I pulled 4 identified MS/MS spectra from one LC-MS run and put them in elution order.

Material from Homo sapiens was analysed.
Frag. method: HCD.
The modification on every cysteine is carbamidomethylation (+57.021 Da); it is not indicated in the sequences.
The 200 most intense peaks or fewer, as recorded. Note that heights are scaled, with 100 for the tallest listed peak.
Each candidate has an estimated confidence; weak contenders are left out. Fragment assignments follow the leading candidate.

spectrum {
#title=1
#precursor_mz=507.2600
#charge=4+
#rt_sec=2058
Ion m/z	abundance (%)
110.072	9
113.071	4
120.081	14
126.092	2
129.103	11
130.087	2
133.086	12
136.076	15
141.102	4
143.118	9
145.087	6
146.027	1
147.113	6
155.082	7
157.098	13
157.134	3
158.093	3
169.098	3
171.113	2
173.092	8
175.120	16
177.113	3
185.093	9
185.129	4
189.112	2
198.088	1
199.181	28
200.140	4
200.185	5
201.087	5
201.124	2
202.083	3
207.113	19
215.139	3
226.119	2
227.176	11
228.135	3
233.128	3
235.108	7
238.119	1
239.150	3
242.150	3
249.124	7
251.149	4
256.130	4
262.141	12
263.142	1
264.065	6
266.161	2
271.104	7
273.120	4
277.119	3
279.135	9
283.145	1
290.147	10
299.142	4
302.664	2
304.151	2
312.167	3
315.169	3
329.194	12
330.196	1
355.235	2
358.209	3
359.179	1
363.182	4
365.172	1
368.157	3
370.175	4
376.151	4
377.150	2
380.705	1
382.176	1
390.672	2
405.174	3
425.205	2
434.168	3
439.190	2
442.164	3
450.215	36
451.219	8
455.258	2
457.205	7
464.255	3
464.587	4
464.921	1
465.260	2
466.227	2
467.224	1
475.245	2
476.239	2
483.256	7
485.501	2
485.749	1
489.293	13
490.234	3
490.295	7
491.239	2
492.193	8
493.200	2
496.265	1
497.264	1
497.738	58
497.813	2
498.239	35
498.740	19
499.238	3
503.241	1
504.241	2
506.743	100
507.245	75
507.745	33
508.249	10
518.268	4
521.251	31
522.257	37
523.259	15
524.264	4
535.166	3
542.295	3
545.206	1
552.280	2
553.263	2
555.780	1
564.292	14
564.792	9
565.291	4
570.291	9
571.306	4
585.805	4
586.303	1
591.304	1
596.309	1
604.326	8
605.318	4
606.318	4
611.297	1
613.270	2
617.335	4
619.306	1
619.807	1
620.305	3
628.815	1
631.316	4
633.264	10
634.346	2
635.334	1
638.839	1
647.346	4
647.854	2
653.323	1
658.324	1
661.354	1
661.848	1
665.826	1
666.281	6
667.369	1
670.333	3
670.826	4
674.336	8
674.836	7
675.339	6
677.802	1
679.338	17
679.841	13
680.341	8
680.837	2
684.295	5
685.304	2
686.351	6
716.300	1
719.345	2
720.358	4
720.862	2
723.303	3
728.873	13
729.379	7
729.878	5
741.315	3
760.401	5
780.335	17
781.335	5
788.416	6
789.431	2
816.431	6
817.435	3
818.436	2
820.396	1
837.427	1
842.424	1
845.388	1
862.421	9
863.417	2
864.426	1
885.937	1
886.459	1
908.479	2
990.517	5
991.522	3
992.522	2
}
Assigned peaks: [(175.120, "y1"), (363.182, "y3"), (450.215, "y4"), (521.251, "y5"), (862.421, "y8"), (990.517, "y9"), (564.292, "y10^2"), (628.815, "y11^2"), (679.338, "y12^2"), (728.873, "y13^2"), (485.501, "y18^4"), (185.093, "b2"), (256.130, "b3"), (457.205, "b5"), (570.291, "b6"), (158.093, "y1-NH3"), (503.241, "y5-H2O"), (845.388, "y8-NH3"), (555.780, "y10-NH3^2"), (620.305, "y11-NH3^2"), (670.333, "y12-H2O^2"), (670.826, "y12-NH3^2"), (720.358, "y13-NH3^2"), (238.119, "b3-H2O"), (439.190, "b5-H2O"), (552.280, "b6-H2O"), (553.263, "b6-NH3"), (631.316, "b12-NH3^2"), (157.098, "a2"), (228.135, "a3"), (542.295, "a6"), (273.120, "int. ASN"), (315.169, "int. SNI"), (368.157, "int. TEH"), (370.175, "int. PASN"), (467.224, "int. VTEH"), (483.256, "int. PASNI"), (110.072, "imm. H"), (451.219, "y4 13C"), (485.749, "y18^4 13C"), (564.792, "y10^2 13C"), (565.291, "y10^2 13C2"), (679.841, "y12^2 13C"), (680.341, "y12^2 13C2"), (680.837, "y12^2 13C3"), (720.862, "y13-NH3^2 13C"), (729.379, "y13^2 13C"), (729.878, "y13^2 13C2"), (863.417, "y8 13C"), (864.426, "y8 13C2"), (991.522, "y9 13C"), (992.522, "y9 13C2")]
Proposed sequence: SPASNIVTEHKNNLASGMR
Assignment confidence: 99%
Mods: none
Formula: C83H140N28O29S
From protein: Gametocyte-specific factor 1 (GTSF1, Q8WW33)
Observed mass: 2025.011 Da

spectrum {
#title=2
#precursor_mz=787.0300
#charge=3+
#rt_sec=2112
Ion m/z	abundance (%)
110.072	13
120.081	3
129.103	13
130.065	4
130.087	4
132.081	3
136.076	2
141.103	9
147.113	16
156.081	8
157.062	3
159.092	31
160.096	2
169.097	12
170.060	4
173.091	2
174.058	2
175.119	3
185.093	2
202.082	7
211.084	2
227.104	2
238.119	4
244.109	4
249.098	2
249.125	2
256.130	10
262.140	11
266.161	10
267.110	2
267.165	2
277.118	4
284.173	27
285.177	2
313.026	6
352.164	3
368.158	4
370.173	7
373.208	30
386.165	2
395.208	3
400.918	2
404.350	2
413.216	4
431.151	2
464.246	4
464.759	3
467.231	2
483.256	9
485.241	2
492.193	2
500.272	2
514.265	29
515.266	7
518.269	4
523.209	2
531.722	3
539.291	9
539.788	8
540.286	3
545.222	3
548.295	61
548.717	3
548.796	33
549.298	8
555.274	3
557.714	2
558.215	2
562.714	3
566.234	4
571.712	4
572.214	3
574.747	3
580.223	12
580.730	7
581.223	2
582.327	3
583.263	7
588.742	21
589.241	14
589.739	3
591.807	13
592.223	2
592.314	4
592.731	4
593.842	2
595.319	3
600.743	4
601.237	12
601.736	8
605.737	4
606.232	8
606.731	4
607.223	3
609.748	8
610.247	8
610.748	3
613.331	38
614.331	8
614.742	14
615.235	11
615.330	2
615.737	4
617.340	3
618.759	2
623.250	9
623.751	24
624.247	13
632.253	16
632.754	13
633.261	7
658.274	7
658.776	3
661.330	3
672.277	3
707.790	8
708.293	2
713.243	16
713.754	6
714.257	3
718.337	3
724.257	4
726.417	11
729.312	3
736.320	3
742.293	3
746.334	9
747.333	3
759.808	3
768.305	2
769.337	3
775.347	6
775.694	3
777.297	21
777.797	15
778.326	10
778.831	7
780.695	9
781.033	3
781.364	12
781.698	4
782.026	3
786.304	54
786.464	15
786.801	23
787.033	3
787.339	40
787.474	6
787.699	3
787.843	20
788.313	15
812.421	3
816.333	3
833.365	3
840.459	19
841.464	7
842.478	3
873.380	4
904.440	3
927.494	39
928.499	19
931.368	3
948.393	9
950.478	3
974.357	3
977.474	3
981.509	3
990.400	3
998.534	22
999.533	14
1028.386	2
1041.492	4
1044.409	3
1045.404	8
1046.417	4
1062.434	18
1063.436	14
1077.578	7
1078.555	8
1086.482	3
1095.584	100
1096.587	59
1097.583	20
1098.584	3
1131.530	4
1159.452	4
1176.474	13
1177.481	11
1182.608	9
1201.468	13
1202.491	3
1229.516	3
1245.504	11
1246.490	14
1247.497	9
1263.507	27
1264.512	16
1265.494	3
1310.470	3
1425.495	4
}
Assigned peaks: [(147.113, "y1"), (284.173, "y2"), (413.216, "y3"), (514.265, "y4"), (613.331, "y5"), (726.417, "y6"), (840.459, "y7"), (927.494, "y8"), (464.246, "y8^2"), (998.534, "y9"), (1095.584, "y10"), (548.295, "y10^2"), (1182.608, "y11"), (591.807, "y11^2"), (244.109, "b2"), (583.263, "b5"), (746.334, "b6"), (833.365, "b7"), (948.393, "b8"), (1062.434, "b9"), (531.722, "b9^2"), (1176.474, "b10"), (588.742, "b10^2"), (1263.507, "b11"), (632.253, "b11^2"), (759.808, "b14^2"), (873.380, "b16^2"), (129.103, "y1-H2O"), (130.087, "y1-NH3"), (266.161, "y2-H2O"), (395.208, "y3-H2O"), (249.125, "y4-NH3^2"), (595.319, "y5-H2O"), (981.509, "y9-NH3"), (1077.578, "y10-H2O"), (1078.555, "y10-NH3"), (539.291, "y10-H2O^2"), (1044.409, "b9-H2O"), (1045.404, "b9-NH3"), (523.209, "b9-NH3^2"), (1159.452, "b10-NH3"), (580.223, "b10-NH3^2"), (1245.504, "b11-H2O"), (1246.490, "b11-NH3"), (623.250, "b11-H2O^2"), (623.751, "b11-NH3^2"), (672.277, "b12-NH3^2"), (707.790, "b13-NH3^2"), (718.337, "a6"), (780.695, "precursor-H2O^3"), (141.103, "int. PA-CO"), (169.097, "int. PA"), (185.093, "int. SP"), (202.082, "int. NS"), (238.119, "int. SPA-H2O"), (249.098, "int. EH-H2O"), (256.130, "int. SPA"), (267.110, "int. EH"), (368.158, "int. TEH"), (370.173, "int. NSPA"), (431.151, "int. SDNN"), (483.256, "int. PASNI"), (582.327, "int. PASNIV"), (110.072, "imm. H"), (136.076, "imm. Y"), (159.092, "imm. W"), (160.096, "imm. W 13C"), (267.165, "y2-H2O 13C"), (285.177, "y2 13C"), (515.266, "y4 13C"), (539.788, "y10-H2O^2 13C"), (540.286, "y10-H2O^2 13C2"), (548.796, "y10^2 13C"), (549.298, "y10^2 13C2"), (580.730, "b10-NH3^2 13C"), (589.241, "b10^2 13C"), (589.739, "b10^2 13C2"), (614.331, "y5 13C"), (615.330, "y5 13C2"), (632.754, "b11^2 13C"), (633.261, "b11^2 13C2"), (708.293, "b13-NH3^2 13C"), (747.333, "b6 13C"), (781.033, "precursor-H2O^3 13C"), (841.464, "y7 13C"), (928.499, "y8 13C"), (999.533, "y9 13C"), (1063.436, "b9 13C"), (1096.587, "y10 13C"), (1097.583, "y10 13C2"), (1098.584, "y10 13C3"), (1177.481, "b10 13C"), (1247.497, "b11-NH3 13C"), (1264.512, "b11 13C")]
Proposed sequence: WGTTHYSDNNSPASNIVTEHK selected as M+1
Assignment confidence: 90%
Mods: none
Formula: C101H148N30O36
From protein: Gametocyte-specific factor 1 (GTSF1, Q8WW33)
Observed mass: 2358.068 Da (M+1 peak)

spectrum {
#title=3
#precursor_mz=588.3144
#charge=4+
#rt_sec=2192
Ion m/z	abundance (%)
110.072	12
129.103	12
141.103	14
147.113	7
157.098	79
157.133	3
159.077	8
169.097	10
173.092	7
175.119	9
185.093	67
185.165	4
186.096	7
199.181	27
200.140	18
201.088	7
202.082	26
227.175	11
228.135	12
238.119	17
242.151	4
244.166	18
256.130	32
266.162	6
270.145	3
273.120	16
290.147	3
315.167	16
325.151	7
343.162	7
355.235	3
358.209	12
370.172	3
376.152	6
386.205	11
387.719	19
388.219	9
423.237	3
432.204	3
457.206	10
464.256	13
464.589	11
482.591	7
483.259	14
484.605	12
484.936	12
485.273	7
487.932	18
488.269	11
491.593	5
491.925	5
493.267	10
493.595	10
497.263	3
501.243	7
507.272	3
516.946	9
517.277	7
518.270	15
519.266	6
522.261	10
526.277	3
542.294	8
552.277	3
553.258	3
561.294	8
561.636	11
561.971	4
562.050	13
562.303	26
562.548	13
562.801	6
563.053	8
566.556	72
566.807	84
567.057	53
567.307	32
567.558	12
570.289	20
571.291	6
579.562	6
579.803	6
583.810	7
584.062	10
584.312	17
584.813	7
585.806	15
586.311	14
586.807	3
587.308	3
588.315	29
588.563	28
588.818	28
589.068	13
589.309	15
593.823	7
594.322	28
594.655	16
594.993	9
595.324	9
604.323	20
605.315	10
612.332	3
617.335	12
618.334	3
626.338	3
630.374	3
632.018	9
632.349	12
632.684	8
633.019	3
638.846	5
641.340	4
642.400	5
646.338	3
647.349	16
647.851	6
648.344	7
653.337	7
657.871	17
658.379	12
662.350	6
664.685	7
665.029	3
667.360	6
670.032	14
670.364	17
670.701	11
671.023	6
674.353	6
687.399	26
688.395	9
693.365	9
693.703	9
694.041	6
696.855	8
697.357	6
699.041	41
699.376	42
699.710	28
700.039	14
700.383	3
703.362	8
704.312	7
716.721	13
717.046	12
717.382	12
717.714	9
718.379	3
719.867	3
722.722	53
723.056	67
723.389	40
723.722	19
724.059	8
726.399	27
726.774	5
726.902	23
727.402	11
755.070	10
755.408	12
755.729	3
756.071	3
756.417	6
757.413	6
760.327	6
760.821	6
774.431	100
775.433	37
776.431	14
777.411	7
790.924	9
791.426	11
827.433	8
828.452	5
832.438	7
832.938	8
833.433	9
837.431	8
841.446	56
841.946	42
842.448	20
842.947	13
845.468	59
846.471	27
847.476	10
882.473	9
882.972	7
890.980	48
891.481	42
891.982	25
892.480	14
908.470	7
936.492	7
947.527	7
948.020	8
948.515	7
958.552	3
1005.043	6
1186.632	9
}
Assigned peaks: [(147.113, "y1"), (244.166, "y2"), (630.374, "y5"), (687.399, "y6"), (774.431, "y7"), (387.719, "y7^2"), (845.468, "y8"), (423.237, "y8^2"), (958.552, "y9"), (1186.632, "y11"), (593.823, "y11^2"), (657.871, "y12^2"), (726.399, "y13^2"), (484.605, "y13^3"), (790.924, "y14^2"), (841.446, "y15^2"), (890.980, "y16^2"), (594.322, "y16^3"), (947.527, "y17^2"), (632.018, "y17^3"), (670.032, "y18^3"), (699.041, "y19^3"), (722.722, "y20^3"), (755.070, "y21^3"), (566.556, "y21^4"), (185.093, "b2"), (256.130, "b3"), (343.162, "b4"), (457.206, "b5"), (570.289, "b6"), (696.855, "b13^2"), (526.277, "b15^3"), (129.103, "y1-H2O"), (832.938, "y15-NH3^2"), (882.473, "y16-NH3^2"), (238.119, "b3-H2O"), (325.151, "b4-H2O"), (552.277, "b6-H2O"), (553.258, "b6-NH3"), (157.098, "a2"), (228.135, "a3"), (315.167, "a4"), (542.294, "a6"), (583.810, "precursor-H2O^4"), (584.062, "precursor-NH3^4"), (588.315, "precursor^4"), (141.103, "int. PA-CO"), (159.077, "int. AS"), (169.097, "int. PA"), (202.082, "int. SN"), (266.162, "int. HK"), (273.120, "int. ASN"), (370.172, "int. PASN"), (386.205, "int. ASNI"), (432.204, "int. SGMR"), (483.259, "int. PASNI"), (110.072, "imm. H"), (186.096, "b2 13C"), (388.219, "y7^2 13C"), (484.936, "y13^3 13C"), (485.273, "y13^3 13C2"), (566.807, "y21^4 13C"), (567.057, "y21^4 13C2"), (567.307, "y21^4 13C3"), (571.291, "b6 13C"), (584.312, "precursor-NH3^4 13C"), (588.563, "precursor^4 13C"), (588.818, "precursor^4 13C2"), (589.068, "precursor^4 13C3"), (594.655, "y16^3 13C"), (594.993, "y16^3 13C2"), (595.324, "y16^3 13C3"), (632.349, "y17^3 13C"), (632.684, "y17^3 13C2"), (633.019, "y17^3 13C3"), (658.379, "y12^2 13C"), (670.364, "y18^3 13C"), (670.701, "y18^3 13C2"), (697.357, "b13^2 13C"), (699.376, "y19^3 13C"), (699.710, "y19^3 13C2"), (700.039, "y19^3 13C3"), (723.056, "y20^3 13C"), (723.389, "y20^3 13C2"), (723.722, "y20^3 13C3"), (726.902, "y13^2 13C"), (727.402, "y13^2 13C2"), (755.408, "y21^3 13C"), (775.433, "y7 13C"), (776.431, "y7 13C2"), (791.426, "y14^2 13C"), (833.433, "y15-NH3^2 13C"), (841.946, "y15^2 13C"), (842.448, "y15^2 13C2"), (842.947, "y15^2 13C3"), (846.471, "y8 13C"), (847.476, "y8 13C2"), (882.972, "y16-NH3^2 13C"), (891.481, "y16^2 13C"), (891.982, "y16^2 13C2"), (892.480, "y16^2 13C3"), (948.020, "y17^2 13C"), (948.515, "y17^2 13C2")]
Proposed sequence: SPASNIVTEHKNNLASGMRVPK
Assignment confidence: 99%
Mods: none
Formula: C99H168N32O32S
From protein: Gametocyte-specific factor 1 (GTSF1, Q8WW33)
Observed mass: 2349.228 Da

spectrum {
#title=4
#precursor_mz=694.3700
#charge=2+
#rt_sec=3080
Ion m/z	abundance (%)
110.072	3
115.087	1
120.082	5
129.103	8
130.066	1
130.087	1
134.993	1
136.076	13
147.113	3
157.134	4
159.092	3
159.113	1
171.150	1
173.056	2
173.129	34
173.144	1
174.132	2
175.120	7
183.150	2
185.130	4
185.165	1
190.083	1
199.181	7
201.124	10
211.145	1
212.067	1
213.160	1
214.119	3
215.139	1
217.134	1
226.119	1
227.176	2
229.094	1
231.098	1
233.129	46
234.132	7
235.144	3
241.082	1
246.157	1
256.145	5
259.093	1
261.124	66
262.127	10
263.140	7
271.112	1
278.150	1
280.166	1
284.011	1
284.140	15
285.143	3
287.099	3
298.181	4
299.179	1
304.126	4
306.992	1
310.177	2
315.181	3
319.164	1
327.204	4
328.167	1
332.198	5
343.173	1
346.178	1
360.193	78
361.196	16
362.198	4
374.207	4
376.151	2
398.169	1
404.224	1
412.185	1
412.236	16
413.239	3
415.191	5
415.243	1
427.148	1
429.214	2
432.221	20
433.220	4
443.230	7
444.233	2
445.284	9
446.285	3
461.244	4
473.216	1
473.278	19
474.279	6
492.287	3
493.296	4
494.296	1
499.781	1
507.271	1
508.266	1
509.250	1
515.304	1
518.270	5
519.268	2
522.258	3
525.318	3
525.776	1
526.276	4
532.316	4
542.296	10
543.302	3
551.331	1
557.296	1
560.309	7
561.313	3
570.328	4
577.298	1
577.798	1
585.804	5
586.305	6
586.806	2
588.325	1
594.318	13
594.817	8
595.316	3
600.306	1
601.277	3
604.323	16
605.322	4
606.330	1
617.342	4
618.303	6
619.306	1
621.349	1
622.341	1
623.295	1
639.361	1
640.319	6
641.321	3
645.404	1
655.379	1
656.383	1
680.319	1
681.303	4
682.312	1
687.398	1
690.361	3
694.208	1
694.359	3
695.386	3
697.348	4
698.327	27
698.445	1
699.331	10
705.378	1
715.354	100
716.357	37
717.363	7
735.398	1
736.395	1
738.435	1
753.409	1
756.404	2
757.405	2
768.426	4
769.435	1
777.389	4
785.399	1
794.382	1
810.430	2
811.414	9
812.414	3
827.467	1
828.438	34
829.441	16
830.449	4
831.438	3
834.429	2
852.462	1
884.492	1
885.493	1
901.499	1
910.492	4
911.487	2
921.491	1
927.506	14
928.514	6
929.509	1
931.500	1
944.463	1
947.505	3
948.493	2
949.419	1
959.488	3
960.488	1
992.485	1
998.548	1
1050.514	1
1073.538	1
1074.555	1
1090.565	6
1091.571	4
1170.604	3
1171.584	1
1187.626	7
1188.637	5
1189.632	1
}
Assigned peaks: [(190.083, "y2"), (304.126, "y3"), (432.221, "y4"), (618.303, "y5"), (715.354, "y6"), (828.438, "y7"), (927.506, "y8"), (1090.565, "y9"), (1187.626, "y10"), (594.318, "y10^2"), (201.124, "b2"), (461.244, "b4"), (560.309, "b5"), (173.056, "y2-NH3"), (287.099, "y3-NH3"), (415.191, "y4-NH3"), (601.277, "y5-NH3"), (698.327, "y6-NH3"), (811.414, "y7-NH3"), (1073.538, "y9-NH3"), (1170.604, "y10-NH3"), (585.804, "y10-NH3^2"), (280.166, "b3-H2O"), (443.230, "b4-H2O"), (542.296, "b5-H2O"), (655.379, "b6-H2O"), (173.129, "a2"), (532.316, "a5"), (183.150, "int. LP-CO"), (185.165, "int. VL-CO"), (211.145, "int. LP"), (213.160, "int. VL"), (229.094, "int. NN"), (233.129, "int. PY-CO"), (235.144, "int. YV-CO"), (256.145, "int. PW-CO"), (261.124, "int. PY"), (263.140, "int. YV"), (284.140, "int. PW"), (315.181, "int. WK"), (360.193, "int. PYV"), (374.207, "int. LPY"), (412.236, "int. PWK"), (473.278, "int. LPYV"), (525.318, "int. LPWK"), (526.276, "int. PWKN"), (570.328, "int. PYVLP"), (640.319, "int. PWKNN"), (136.076, "imm. Y"), (159.092, "imm. W"), (174.132, "a2 13C"), (234.132, "int. PY-CO 13C"), (262.127, "int. PY 13C"), (285.143, "int. PW 13C"), (361.196, "int. PYV 13C"), (362.198, "int. PYV 13C2"), (413.239, "int. PWK 13C"), (433.220, "y4 13C"), (444.233, "b4-H2O 13C"), (474.279, "int. LPYV 13C"), (543.302, "b5-H2O 13C"), (561.313, "b5 13C"), (586.305, "y10-NH3^2 13C"), (586.806, "y10-NH3^2 13C2"), (594.817, "y10^2 13C"), (595.316, "y10^2 13C2"), (619.306, "y5 13C"), (641.321, "int. PWKNN 13C"), (656.383, "b6-H2O 13C"), (699.331, "y6-NH3 13C"), (716.357, "y6 13C"), (717.363, "y6 13C2"), (812.414, "y7-NH3 13C"), (829.441, "y7 13C"), (830.449, "y7 13C2"), (928.514, "y8 13C"), (929.509, "y8 13C2"), (1091.571, "y9 13C"), (1188.637, "y10 13C"), (1189.632, "y10 13C2")]
Proposed sequence: SLPYVLPWKNNG
Assignment confidence: 99%
Mods: none
Formula: C66H98N16O17
From protein: Gametocyte-specific factor 1 (GTSF1, Q8WW33)
Observed mass: 1386.725 Da